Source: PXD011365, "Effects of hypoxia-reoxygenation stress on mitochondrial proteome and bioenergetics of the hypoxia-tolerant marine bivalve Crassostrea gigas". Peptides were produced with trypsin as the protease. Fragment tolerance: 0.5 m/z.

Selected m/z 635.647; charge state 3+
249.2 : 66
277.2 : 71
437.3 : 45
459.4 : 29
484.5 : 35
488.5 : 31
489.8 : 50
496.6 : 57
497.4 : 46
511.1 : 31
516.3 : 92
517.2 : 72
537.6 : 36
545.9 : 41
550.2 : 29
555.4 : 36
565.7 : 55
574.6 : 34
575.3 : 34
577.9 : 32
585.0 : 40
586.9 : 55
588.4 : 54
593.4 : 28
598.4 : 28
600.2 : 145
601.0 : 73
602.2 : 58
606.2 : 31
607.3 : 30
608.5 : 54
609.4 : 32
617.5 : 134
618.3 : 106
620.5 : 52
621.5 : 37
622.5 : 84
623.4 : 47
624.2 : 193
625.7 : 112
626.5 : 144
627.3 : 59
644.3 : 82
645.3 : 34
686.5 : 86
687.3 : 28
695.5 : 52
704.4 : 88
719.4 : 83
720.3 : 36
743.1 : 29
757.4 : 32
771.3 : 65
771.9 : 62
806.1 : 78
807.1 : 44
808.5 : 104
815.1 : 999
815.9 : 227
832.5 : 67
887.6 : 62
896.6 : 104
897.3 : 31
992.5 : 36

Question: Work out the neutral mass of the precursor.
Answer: 1903.919 Da [(m/z − 1.00728) × 3].

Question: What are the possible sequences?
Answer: IYSGIMHSGSDIQNLNR
Match confidence: very high
Not ruled out: n/a

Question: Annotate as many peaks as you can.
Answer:
ion	m/z
a2	249.2
b2	277.2
y4	516.3
b12-18^2	622.5
y5-18	626.5
y5	644.3
y5 iso1	645.3
y12^2 or b13-18^2	686.5
b13^2	695.5
y6	757.4
y15^2	815.1
y16^2	896.6

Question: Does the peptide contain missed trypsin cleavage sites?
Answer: None were missed.

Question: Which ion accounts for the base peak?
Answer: m/z 815.1 is due to y15^2, that is, the last 15 residues (SGIMHSGSDIQNLNR), charge 2+.

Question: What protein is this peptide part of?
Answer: Tr-type G domain-containing protein (A0A8W8HV10), residues 359 to 375; the same sequence is also encoded elsewhere (other genes: 2).